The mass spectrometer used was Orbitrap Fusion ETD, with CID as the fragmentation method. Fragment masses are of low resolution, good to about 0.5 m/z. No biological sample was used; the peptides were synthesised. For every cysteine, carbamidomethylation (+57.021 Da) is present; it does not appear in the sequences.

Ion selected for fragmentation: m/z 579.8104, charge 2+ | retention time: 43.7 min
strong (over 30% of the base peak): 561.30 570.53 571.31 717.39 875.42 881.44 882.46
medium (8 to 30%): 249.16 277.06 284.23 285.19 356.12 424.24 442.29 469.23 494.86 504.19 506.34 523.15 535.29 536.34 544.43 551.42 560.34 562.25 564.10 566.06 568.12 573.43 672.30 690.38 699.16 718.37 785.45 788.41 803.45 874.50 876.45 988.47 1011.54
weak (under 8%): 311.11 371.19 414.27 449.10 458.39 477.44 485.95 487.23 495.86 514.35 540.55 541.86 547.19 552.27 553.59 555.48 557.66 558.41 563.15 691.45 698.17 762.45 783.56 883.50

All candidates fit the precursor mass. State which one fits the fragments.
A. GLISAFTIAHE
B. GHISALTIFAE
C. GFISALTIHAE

Answer: A
Ion matches (b and y): 18 for A, 3 for B and 10 for C.

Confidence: secure
What each peak is:
ion	m/z
b3	284.23
y2	285.19
y3	356.12
b4	371.19
a5	414.27
b5-18	424.24
b5	442.29
y4	469.23
y9(2+)	494.86
y10(2+)	551.42
b7-18	672.30
b7	690.38
b7 M+1	691.45
y6	717.39
y6 M+1	718.37
b8-18	785.45
y7	788.41
b8	803.45
b9	874.50
y8	875.42
y8 M+1	876.45
y9	988.47
b10	1011.54